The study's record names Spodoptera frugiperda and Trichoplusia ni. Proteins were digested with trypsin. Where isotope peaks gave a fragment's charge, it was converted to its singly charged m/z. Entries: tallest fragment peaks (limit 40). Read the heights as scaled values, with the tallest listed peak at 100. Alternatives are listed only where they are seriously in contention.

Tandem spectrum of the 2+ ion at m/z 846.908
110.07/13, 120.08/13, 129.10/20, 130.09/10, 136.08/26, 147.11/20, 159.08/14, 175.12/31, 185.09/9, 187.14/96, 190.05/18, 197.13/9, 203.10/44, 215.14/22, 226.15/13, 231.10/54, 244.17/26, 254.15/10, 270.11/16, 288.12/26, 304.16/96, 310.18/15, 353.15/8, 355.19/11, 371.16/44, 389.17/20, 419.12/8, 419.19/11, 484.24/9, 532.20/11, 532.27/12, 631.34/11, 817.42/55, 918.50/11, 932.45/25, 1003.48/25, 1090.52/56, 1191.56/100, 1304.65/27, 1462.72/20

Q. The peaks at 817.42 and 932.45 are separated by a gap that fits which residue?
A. Gap 115.03: aspartate (D), residue mass 115.03.

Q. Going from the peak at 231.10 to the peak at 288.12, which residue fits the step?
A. For a gap of 57.02, the match is glycine (G), with residue mass 57.02.

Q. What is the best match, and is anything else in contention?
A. TEGTITSADWVLDER
Posterior probability: 99%

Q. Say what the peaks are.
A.
175.12 → y1
304.16 → y2
419.19 → y3
532.27 → y4
631.34 → y5
817.42 → y6
932.45 → y7
1003.48 → y8
1090.52 → y9
1191.56 → y10
1304.65 → y11
1462.72 → y13
231.10 → b2
288.12 → b3
389.17 → b4
270.11 → b3-H2O
371.16 → b4-H2O
484.24 → b5-H2O
203.10 → a2
159.08 → int(GT)
187.14 → int(TI-CO)
197.13 → int(TI-H2O)
215.14 → int(TI)

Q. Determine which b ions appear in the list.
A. b2, b3 and b4.

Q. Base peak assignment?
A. Ion y10 is the peak at m/z 1191.56: the last 10 residues (TSADWVLDER), charge 1+.

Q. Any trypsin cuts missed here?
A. No missed cleavages.